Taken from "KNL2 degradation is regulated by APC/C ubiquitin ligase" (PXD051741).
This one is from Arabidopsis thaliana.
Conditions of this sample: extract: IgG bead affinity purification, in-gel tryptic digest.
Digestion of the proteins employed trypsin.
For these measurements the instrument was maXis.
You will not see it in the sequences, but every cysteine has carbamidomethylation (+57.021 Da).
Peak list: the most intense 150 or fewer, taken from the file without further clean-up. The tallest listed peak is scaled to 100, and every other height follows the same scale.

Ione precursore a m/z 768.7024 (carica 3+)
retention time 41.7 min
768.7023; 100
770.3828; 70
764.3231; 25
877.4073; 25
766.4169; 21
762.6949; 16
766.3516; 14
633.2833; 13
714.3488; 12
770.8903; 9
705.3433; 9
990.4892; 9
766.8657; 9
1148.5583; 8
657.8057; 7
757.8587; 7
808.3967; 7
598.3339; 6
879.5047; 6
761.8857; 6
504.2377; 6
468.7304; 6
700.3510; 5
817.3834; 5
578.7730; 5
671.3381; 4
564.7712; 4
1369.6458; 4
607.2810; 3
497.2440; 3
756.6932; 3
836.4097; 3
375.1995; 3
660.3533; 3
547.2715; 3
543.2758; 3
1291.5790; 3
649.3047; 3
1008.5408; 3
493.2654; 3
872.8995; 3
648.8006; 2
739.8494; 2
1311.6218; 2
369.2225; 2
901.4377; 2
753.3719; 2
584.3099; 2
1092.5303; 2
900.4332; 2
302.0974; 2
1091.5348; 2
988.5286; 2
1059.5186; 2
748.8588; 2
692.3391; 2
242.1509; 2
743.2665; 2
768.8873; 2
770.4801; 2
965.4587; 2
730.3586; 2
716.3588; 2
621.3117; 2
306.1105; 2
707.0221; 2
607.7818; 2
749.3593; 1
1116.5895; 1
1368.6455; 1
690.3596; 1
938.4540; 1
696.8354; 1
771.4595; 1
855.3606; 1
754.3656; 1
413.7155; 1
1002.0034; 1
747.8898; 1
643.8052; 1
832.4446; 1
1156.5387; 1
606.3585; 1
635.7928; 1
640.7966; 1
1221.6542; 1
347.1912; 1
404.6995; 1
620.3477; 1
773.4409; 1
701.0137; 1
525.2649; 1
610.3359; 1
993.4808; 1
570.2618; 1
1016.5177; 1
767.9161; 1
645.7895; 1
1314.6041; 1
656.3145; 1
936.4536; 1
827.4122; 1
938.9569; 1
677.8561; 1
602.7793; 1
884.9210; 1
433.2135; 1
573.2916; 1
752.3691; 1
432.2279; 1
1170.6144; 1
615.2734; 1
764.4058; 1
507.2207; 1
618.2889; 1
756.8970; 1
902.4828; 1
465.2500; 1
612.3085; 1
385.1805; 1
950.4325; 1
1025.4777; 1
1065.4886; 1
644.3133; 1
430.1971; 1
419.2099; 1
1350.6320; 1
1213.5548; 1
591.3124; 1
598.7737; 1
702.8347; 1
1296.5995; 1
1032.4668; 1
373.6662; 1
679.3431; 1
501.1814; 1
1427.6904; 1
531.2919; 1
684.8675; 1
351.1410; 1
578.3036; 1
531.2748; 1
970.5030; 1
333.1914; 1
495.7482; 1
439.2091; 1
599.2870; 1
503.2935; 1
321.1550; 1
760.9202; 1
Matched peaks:
ion	m/z
y(3)	375.1995
y(4)	504.2377
y(5)	633.2833
y(6)	764.3231
y(7)	877.4073
y(7)²⁺	439.2091
y(8)	990.4892
y(8)²⁺	495.7482
y(9)	1091.5348
y(10)	1148.5583
y(11)	1311.6218
y(11)²⁺	656.3145
y(12)	1368.6455
y(13)²⁺	748.8588
y(14)²⁺	817.3834
y(17)²⁺	1002.0034
y(18)²⁺	1059.5186
y(19)³⁺	730.3586
b(3)	302.0974
b(4)	430.1971
b(5)	543.2758
b(6)	671.3381
b(7)	808.3967
b(7)²⁺	404.6995
b(8)	936.4536
b(8)²⁺	468.7304
b(9)	993.4808
b(9)²⁺	497.2440
b(10)	1156.5387
b(10)²⁺	578.7730
b(11)	1213.5548
b(11)²⁺	607.2810
b(12)	1314.6041
b(12)²⁺	657.8057
b(13)	1427.6904
b(13)²⁺	714.3488
b(15)²⁺	836.4097
b(17)²⁺	965.4587
b(19)²⁺	1065.4886
y(5)-H2O	615.2734
y(12)-H2O	1350.6320
y(13)-H2O²⁺	739.8494
y(15)-NH3²⁺	872.8995
b(5)-H2O	525.2649
b(10)-NH3²⁺	570.2618
b(11)-NH3²⁺	598.7737
b(12)-H2O	1296.5995
b(12)-H2O²⁺	648.8006
b(13)-H2O²⁺	705.3433
b(14)-H2O²⁺	761.8857
b(15)-H2O²⁺	827.4122
precursor-H2O³⁺	762.6949
precursor³⁺	768.7023
LQ internal	242.1509
b(11)²⁺ isotope	607.7818
b(12)-H2O²⁺ isotope	649.3047
y(13)²⁺ isotope	749.3593
y(9) isotope	1092.5303
Plausible peptides:
1) DADKLQHQGYGTLLMEEAER (prob. 99%)
Elemental formula: C97H154N28O35S; Theoretical neutral mass: 2303.0852 Da; Precursor error: +0.1 ppm; Bonds covered: 18 of 19; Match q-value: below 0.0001; Order not fixed by the main ion series: A18-E19